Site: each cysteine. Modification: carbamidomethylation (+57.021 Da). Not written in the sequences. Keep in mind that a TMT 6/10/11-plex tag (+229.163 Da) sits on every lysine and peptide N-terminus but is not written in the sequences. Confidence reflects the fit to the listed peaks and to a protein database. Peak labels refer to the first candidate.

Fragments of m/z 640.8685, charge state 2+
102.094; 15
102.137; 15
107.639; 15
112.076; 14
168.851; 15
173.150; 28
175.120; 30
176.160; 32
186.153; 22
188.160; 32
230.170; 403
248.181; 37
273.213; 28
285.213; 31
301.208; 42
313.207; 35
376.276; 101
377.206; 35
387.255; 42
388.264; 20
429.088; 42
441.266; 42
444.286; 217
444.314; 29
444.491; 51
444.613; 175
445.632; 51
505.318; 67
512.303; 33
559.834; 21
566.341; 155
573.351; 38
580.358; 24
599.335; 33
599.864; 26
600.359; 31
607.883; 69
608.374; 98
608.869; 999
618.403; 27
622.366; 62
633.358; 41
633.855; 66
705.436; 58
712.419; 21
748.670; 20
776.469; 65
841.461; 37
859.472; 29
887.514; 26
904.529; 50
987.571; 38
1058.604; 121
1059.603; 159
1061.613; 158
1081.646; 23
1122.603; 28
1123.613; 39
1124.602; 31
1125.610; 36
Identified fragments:
376.276: y1 +K
505.318: y2 +E
618.403: y3 +I
705.436: y4 +S
776.469: y5 +A
904.529: y6 +Q
377.206: b1 +M(ox)
887.514: y6-NH3
441.266: b2-CH4SO
512.303: b3-CH4SO
599.335: b4-CH4SO
712.419: b5-CH4SO
841.461: b6-CH4SO
608.869: precursor-CH4SO 2+
230.170: whole tag
Proposed peptides:
1. M(ox)QASIEK, probability 0.90
Mods: oxidation on M1 | Molecular formula: C49[13C]8H99N11[15N]2O17S | Theoretical neutral mass: 1279.7212 Da | Error: +1.0 ppm | Explained intensity: 46% | Bonds covered: 6 of 6 | Organism: Rattus norvegicus | Neutral mass: 1279.722 Da | Residues whose order the peaks leave open: none

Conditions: The sample was taken from Rattus norvegicus. Sample conditions: strain: INS-1E; material: cell lysate; medium: Krebs-Ringer bicarbonate HEPES buffer; multiplexed conditions: high glucose 16.7 mM and low glucose 2.5 mM at 5, 30 and 60 min. Proteins were cut into peptides with trypsin. Measurements were performed with LTQ Orbitrap Elite as the instrument.